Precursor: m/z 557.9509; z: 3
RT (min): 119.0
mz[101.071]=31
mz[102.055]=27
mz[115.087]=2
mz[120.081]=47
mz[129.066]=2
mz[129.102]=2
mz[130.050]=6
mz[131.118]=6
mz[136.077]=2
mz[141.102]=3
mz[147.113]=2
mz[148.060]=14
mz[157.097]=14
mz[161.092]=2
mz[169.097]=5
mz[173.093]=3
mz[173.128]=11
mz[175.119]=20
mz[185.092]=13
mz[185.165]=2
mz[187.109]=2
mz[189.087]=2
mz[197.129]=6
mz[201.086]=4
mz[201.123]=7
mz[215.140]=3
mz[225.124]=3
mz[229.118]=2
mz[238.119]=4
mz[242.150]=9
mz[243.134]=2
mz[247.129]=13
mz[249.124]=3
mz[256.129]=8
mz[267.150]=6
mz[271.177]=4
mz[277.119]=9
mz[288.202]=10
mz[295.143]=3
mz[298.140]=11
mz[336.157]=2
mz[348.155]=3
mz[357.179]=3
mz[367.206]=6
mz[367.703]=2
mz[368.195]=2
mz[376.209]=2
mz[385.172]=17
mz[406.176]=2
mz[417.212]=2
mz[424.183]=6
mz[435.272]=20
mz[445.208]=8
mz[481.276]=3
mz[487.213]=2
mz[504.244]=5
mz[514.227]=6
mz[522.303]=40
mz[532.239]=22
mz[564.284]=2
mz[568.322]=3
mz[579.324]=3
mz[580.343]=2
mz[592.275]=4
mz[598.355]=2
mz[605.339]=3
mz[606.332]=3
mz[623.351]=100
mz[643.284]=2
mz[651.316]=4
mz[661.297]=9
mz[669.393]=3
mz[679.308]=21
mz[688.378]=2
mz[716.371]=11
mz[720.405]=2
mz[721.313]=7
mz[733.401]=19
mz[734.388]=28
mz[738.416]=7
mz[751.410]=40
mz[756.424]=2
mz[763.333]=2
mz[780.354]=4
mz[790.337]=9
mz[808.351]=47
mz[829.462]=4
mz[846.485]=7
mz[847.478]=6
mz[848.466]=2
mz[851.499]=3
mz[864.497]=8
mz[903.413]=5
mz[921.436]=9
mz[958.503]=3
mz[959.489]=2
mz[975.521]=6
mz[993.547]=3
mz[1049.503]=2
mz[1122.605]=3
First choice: SPAEFFELQTSFIR
Est. probability: 65%
Next best: SPAEFFELQTSFLR, 30%
I/L variants: identical fragment masses.
Neutral mass: 1670.831 Da
Ion assignments (top candidate): 101.071 -> Imm-Q, 102.055 -> Imm-E, 120.081 -> Imm-F, 141.102 -> internal-PA-CO, 157.097 -> a2+, 161.092 -> internal-TS-CO, 169.097 -> internal-PA, 173.093 -> internal-AE-CO, 175.119 -> y1+, 185.092 -> b2+, 189.087 -> internal-TS, 201.086 -> internal-AE, 215.140 -> internal-EL-CO, 225.124 -> internal-EL-H2O, 238.119 -> b3-H2O+, 242.150 -> internal-LQ, 243.134 -> internal-EL, 249.124 -> internal-EF-CO, 256.129 -> b3+, 267.150 -> internal-FF-CO, 271.177 -> y2-NH3+, 277.119 -> internal-EF, 288.202 -> y2+, 295.143 -> internal-FF, 298.140 -> internal-PAE, 336.157 -> internal-TSF, 348.155 -> internal-AEF, 357.179 -> a4+, 367.206 -> y6-H2O++, 376.209 -> y6++, 385.172 -> b4+, 406.176 -> internal-EFF-H2O, 424.183 -> internal-EFF, 435.272 -> y3+, 445.208 -> internal-PAEF, 504.244 -> a5+, 514.227 -> b5-H2O+, 522.303 -> y4+, 532.239 -> b5+, 592.275 -> internal-PAEFF, 605.339 -> y5-H2O+, 623.351 -> y5+, 651.316 -> a6+, 661.297 -> b6-H2O+, 679.308 -> b6+, 733.401 -> y6-H2O+, 734.388 -> y6-NH3+, 751.410 -> y6+, 780.354 -> a7+, 790.337 -> b7-H2O+, 808.351 -> b7+, 846.485 -> y7-H2O+, 864.497 -> y7+, 921.436 -> b8+, 975.521 -> y8-H2O+, 1049.503 -> b9+

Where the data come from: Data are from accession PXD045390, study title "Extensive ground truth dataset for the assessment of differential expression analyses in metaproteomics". Enzymatic digestion was performed using trypsin. Acquisition details: instrument Orbitrap Exploris 480, fragmentation HCD.